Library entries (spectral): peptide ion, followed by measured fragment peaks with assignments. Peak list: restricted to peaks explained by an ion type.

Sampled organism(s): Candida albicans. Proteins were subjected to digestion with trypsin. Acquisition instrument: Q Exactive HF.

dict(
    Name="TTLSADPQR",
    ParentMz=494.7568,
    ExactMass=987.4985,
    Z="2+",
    mz=[400.230,673.326,786.410,175.108,203.103,586.294,185.092,175.119,298.176,515.257,187.144,383.204,173.128,201.123,215.139,159.076,393.709,887.459,385.208,435.227,197.128,384.703,303.178,768.402,382.220,141.066,226.118,158.093,387.188],
    intensity=[100,79,66,27,27,21,20,18,13,12,11,6,5,5,5,4,4,3,3,2,2,2,2,2,2,2,2,2,2],
    ann=["y(3)","y(6)","y(7)","a(2)","b(2)","y(5)","b(2)-H2O","y(1)","b(3)-H2O","y(4)","internal TL-CO","y(3)-NH3","internal LS-CO","internal LS","internal TL","internal SA","y(7)(2+)","y(8)","b(4)-H2O","y(8)-H2O(2+)","internal TL-H2O","y(7)-H2O(2+)","y(2)","y(7)-H2O","y(3)-H2O","internal SA-H2O","internal PQ","y(1)-NH3","internal LSAD"]
)
P(correct): 0.99

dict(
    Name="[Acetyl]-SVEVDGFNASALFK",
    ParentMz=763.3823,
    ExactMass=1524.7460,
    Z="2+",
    mz=[358.160,1069.528,229.118,211.107,954.502,1168.597,750.412,294.181,565.333,407.265,897.481,636.370,478.301,147.112,457.227,201.123,961.426,1297.644,129.102,330.166,120.081,130.086,443.214,535.270,1051.517,340.150],
    intensity=[100,95,83,77,47,35,27,19,16,16,15,13,13,13,12,12,10,8,8,7,5,5,5,5,5,5],
    ann=["b(3)","y(10)","b(2)","b(2)-H2O","y(9)","y(11)","y(7)","y(2)","y(5)","y(3)","y(8)","y(6)","y(4)","y(1)","b(4)","a(2)","b(9)","y(12)","y(1)-H2O","a(3)","immonium F","y(1)-NH3","internal VEVD","y(10)(2+)","y(10)-H2O","b(3)-H2O"]
)
P(correct): 0.99

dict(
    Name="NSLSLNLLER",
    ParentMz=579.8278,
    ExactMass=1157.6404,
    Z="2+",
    mz=[844.486,957.570,757.454,644.370,202.082,201.123,315.165,174.087,297.155,175.119,417.245,173.128,530.328,304.161,298.139,384.185,184.071,1044.602,385.170,185.055],
    intensity=[100,35,29,25,22,18,17,16,14,11,9,8,7,7,7,5,4,4,3,3],
    ann=["y(7)","y(8)","y(6)","y(5)","b(2)","internal SL","b(3)","a(2)","b(3)-H2O","y(1)","y(3)","internal SL-CO","y(4)","y(2)","b(3)-NH3","b(4)-H2O","b(2)-H2O","y(9)","b(4)-NH3","b(2)-NH3"]
)
P(correct): 0.99

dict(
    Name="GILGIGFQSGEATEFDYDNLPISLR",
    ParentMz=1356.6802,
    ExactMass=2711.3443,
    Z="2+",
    mz=[585.371,341.218,1926.908,1352.681,1839.872,1090.587,812.497,1582.772,1653.809,375.234,1205.612,1481.724,2259.056,426.306,175.119,927.523,2054.964,698.454,2037.935,313.223,454.301,1271.627,1215.589,640.380,630.397,1782.847,658.392,228.134,2202.030,483.328,143.117,284.197,171.113,873.480,1347.676,288.202,375.202,786.450,511.323,333.156,2127.991,488.320,1215.086,768.437,2242.040],
    intensity=[100,29,29,28,27,26,25,24,23,21,20,17,16,15,13,13,11,11,9,9,7,7,7,7,7,7,7,6,6,6,5,5,5,5,5,5,5,5,4,4,3,3,3,3,3],
    ann=["y(5)","b(4)","y(17)","y(11)","y(16)","y(9)","y(7)","y(13)","y(14)","y(3)","y(10)","y(12)","y(20)","a(5)","y(1)","y(8)","y(18)","y(6)","y(18)-NH3","a(4)","b(5)","y(23)(2+)","y(22)(2+) isotope","b(7)-H2O","a(7)","y(15)","b(7)","internal NL","y(19)","a(6)","a(2)","b(3)","b(2)","b(9)","p-H2O(2+)","y(2)","internal GIGF","b(8)","b(6)","internal GFQ","b(20)","y(4)","y(22)(2+)","b(8)-H2O","y(20)-NH3"]
)
P(correct): 0.99

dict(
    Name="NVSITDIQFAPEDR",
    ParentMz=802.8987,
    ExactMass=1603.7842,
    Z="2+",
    mz=[1191.560,516.239,186.123,214.118,283.139,1392.680,1391.677,862.401,1090.512,587.278,734.344,975.486,120.081,175.118,1304.642,396.223,301.150,630.310,290.146,687.832],
    intensity=[100,79,76,74,71,66,63,54,43,42,40,35,29,28,26,21,17,17,16,14],
    ann=["y(10)","y(4)","a(2)","b(2)","b(3)-H2O","y(12) isotope","y(12)","y(7)","y(9)","y(5)","y(6)","y(8)","immonium F","y(1)","y(11)","b(4)-H2O","b(3)","b(6)","y(2)","y(12)-NH3(2+)"]
)
P(correct): 0.99